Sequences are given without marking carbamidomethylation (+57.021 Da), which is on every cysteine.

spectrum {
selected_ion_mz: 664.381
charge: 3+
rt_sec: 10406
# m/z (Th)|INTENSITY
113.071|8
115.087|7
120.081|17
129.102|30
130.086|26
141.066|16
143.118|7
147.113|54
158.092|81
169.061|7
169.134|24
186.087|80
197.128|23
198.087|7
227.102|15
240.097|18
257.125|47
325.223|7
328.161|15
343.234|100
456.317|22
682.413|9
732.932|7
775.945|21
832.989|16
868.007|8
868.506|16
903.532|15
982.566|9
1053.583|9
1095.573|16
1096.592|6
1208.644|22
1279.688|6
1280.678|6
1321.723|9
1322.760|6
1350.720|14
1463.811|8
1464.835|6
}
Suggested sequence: NAAALSQALRLEAPELPVK
Assignment confidence: very likely
Modifications: none
Matched intensity: 75%
Observed mass: 1990.121 Da
Peak identities: [(147.113, "y1 +K"), (343.234, "y3 +PV"), (456.317, "y4 +L"), (682.413, "y6 +PE"), (775.945, "y14++"), (868.007, "y16++ +AL"), (903.532, "y17++ +A"), (186.087, "b2 +NA"), (257.125, "b3 +A"), (328.161, "b4 +A"), (129.102, "y1-H2O"), (130.086, "y1-NH3"), (325.223, "y3-H2O"), (169.061, "b2-NH3"), (240.097, "b3-NH3"), (158.092, "a2"), (169.134, "internal-PV-CO"), (197.128, "internal-PV"), (227.102, "internal-PE"), (868.506, "y16++ iso1")]

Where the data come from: The biological material was derived from Homo sapiens. The enzyme used for digestion was trypsin. Fragmented by HCD.